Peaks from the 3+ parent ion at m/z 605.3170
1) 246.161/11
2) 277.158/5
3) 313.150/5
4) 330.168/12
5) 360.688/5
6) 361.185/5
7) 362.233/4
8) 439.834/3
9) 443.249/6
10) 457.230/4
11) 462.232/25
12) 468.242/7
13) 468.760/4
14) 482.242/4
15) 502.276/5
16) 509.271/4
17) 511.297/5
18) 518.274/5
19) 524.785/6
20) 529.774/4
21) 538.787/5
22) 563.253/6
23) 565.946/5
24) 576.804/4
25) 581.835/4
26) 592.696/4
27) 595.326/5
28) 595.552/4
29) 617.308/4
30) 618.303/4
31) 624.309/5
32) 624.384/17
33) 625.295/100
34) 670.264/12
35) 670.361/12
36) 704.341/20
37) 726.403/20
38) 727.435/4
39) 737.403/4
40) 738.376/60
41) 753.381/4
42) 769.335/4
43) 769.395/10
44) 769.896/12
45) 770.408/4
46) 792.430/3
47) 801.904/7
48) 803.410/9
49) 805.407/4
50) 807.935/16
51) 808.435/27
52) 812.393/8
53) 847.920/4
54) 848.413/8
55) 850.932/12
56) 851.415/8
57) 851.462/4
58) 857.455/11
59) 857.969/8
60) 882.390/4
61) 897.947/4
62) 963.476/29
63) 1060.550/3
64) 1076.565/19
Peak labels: 246.161 [y2 +AR], 361.185 [y3 +N[Deamidated]], 462.232 [y4 +T], 625.295 [y5 +Y], 313.150 [y5++], 738.376 [y6 +L], 851.462 [y7 +L], 769.395 [y13++], 850.932 [y14++ +Y], 277.158 [b2 +LY], 963.476 [b8], 482.242 [b8++], 1076.565 [b9 +L], 538.787 [b9++], 595.326 [b10++ +L], 360.688 [y6-H2O++], 529.774 [b9-H2O++], 457.230 [DDLL internal], 769.896 [y13++ isotope]
Candidate peptides:
1. LYNTKDDLLLYTN[Deamidated]AR (prob. 98%)
Modifications: deamidation on N13
Backbone bonds with an ion: 8 of 14
Protein match: Olfactomedin 4 (OLFM4, F1MVJ8)
Location: 335-349
Protein's organism: Bos taurus
Precursor neutral mass: 1812.929 Da
Order taken from the database: N3-L8, A14-R15

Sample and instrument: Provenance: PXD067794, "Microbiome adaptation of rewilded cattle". Species of origin: Bos taurus. The study examines the gut microbiome of a herd of rewilded cattle foraging on forest plants, grasses and seaweeds, using metagenomics, metaproteomics and plant DNA sequencing. Faecal samples from one collection period were analysed by metaproteomics to see which forages are digested and how microbial functions look. Experimental condition: material: feces; setting: rewilded free-ranging herd, forest and coastal foraging; extract: microbial cell protein, in-gel tryptic digest. Protease for the digest: trypsin. The experiment used timsTOF Pro as its mass spectrometer.